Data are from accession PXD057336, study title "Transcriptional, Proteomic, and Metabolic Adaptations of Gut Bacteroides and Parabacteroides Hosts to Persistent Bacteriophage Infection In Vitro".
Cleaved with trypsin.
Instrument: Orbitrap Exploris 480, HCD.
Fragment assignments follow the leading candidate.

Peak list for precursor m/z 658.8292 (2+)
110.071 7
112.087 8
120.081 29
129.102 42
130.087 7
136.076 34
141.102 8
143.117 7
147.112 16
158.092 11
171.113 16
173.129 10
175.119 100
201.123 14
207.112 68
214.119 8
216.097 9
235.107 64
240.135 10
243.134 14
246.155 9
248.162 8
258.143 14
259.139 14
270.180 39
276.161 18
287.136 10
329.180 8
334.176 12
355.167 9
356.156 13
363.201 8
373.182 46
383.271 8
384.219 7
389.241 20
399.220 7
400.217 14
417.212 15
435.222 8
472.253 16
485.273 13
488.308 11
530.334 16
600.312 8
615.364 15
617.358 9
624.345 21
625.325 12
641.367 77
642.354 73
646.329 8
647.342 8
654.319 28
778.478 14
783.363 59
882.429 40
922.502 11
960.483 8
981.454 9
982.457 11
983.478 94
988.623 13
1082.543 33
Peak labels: y1 (175.119), y8 (983.478), a2 (207.112), b2 (235.107), y6 (783.363), y7 (882.429), imm. Y (136.076), y9 (1082.543), imm. F (120.081), y5 (654.319), b4-H2O (417.212), int VT (201.123), y2-NH3 (259.139), b3 (334.176), y1-NH3 (158.092), int VT-CO (173.129), int QS (216.097), imm. R-NH3 (112.087), y3 (363.201), b4 (435.222)
Matches:
- SFVTVEYQSTR (99%)
PTMs: none
Chemical formula: C58H89N15O20
Calculated mass: 1315.6408 Da
Precursor error: +2.3 ppm
Bond coverage: 7 of 10
Order taken from the database: S1-F2, Y7-Q8, S9-T10